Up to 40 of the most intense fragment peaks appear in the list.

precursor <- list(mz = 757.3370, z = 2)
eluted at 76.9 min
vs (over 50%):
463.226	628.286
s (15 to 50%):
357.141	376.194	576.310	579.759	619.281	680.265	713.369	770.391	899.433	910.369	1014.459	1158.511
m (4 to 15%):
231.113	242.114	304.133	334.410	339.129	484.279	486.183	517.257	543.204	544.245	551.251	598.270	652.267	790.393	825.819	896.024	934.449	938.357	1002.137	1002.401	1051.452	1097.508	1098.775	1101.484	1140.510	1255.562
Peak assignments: 231.113 is a2; 242.114 is int. PGS; 357.141 is int. PGSD; 376.194 is y3; 463.226 is y4; 486.183 is int. PGSDE; 543.204 is int. PGSDEG; 551.251 is y10++; 576.310 is y5; 579.759 is y11++; 619.281 is y12-H2O++; 628.286 is y12++; 713.369 is y6; 770.391 is y7; 899.433 is y8; 910.369 is a9; 938.357 is b9; 1014.459 is y9; 1051.452 is b10; 1101.484 is y10; 1140.510 is y11-H2O; 1158.511 is y11; 1255.562 is y12
First choice: (pyro)-QFPGSDEGHLSSNR 99%
PTMs: cyclisation to pyroglutamate on the N-terminus
Elemental formula: C63H92N20O24
Precursor mass error: +0.1 ppm
Bond coverage: 10 of 13
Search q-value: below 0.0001
Protein match: Ribonuclease 3 (rnc, Q8KAN7)
Order not shown by the fragments: Q1-F2, S12-R14

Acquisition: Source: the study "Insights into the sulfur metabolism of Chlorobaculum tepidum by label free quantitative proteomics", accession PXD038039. Sample species: Chlorobaculum tepidum TLS. The sample: material: whole cell lysate; time: 20 hours post incubation. The digest was prepared with trypsin. Fragmentation by HCD.